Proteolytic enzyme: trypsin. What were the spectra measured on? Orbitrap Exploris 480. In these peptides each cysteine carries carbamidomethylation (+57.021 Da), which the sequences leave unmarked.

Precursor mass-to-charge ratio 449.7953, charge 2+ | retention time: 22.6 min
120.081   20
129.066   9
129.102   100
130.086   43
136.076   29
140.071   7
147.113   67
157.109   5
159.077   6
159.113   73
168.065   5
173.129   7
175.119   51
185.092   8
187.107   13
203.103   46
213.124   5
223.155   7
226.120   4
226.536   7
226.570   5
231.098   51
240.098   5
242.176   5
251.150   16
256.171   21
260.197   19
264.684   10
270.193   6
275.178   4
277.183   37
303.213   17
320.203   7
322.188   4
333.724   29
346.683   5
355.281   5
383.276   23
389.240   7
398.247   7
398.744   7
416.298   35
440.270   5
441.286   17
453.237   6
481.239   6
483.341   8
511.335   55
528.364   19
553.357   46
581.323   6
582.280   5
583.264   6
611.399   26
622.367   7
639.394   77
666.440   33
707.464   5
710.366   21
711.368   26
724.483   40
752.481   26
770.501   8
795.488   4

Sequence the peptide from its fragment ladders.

The 2+ precursor ion, m/z 449.7953, has neutral mass 897.576 Da.

b fragments, read from the N-terminus, starting with one proton (1.007):
b2 270.193: +269.186 = maybe L/I + R; order not shown
b3 383.276: +113.083 = L/I
b4 511.335: +128.059 = Q
b5 639.394: +128.059 = Q
b6 752.481: +113.087 = L/I
Last b -> MH+ - H2O (whole peptide): 128.09 = K

What the steps support is <gap 269.186>LQQLK; they leave the rest open. L is written for L/I.

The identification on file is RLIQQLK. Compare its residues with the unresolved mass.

269.186 = RL (calculated 269.185)
Peptide mass: 897.576 Da (calculated).

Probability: 0.99
Identified fragments: 129.10 is y1-18, 639.39 is b5, 147.11 is y1, 511.34 is b4, 130.09 is y1-17, 724.48 is a6, 752.48 is b6, 611.40 is a5, 383.28 is b3, 256.17 is b4(2+), 260.20 is y2, 441.29 is precursor-17(2+), 483.34 is a4, 622.37 is b5-17, 320.20 is b5(2+), 270.19 is b2, 355.28 is a3